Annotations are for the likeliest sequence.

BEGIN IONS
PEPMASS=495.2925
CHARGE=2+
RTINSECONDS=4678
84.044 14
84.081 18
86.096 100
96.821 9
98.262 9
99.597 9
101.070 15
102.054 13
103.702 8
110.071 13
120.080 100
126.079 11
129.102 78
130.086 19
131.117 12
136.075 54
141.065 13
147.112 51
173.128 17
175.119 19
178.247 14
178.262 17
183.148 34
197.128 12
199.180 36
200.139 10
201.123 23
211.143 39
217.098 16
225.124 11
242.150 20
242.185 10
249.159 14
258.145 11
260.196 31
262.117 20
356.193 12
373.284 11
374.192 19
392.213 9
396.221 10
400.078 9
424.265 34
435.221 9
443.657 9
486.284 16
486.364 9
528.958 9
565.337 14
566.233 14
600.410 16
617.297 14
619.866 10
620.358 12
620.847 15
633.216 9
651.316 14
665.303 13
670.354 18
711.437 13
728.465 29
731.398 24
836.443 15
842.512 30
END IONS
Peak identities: 147.112 y1 +K; 260.196 y2 +L; 373.284 y3 +I; 486.364 y4 +L; 600.410 y5 +N; 728.465 y6 +Q; 842.512 y7 +N; 262.117 b2 +FN; 617.297 b5 +QNL; 129.102 y1-18; 130.086 y1-17; 242.185 y2-18; 711.437 y6-17; 486.284 parent-18(2+); 356.193 int. QNL; 84.044 imm. Q-17; 84.081 imm. K-17; 86.096 imm. L/I; 101.070 imm. Q; 120.080 imm. F
Match: FNQNLILK
Match probability: 99%
PTMs: none
Monoisotopic mass: 988.5706 Da
Share of listed intensity explained: 46%
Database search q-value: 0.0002
Residues whose order the peaks leave open: none

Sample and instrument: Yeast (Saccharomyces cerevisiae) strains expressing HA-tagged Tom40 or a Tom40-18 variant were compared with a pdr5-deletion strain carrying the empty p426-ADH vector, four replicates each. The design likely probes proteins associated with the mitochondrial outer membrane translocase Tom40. Experimental condition: organism: Saccharomyces cerevisiae. Proteolytic enzyme: trypsin. For these spectra the fragmentation method was HCD.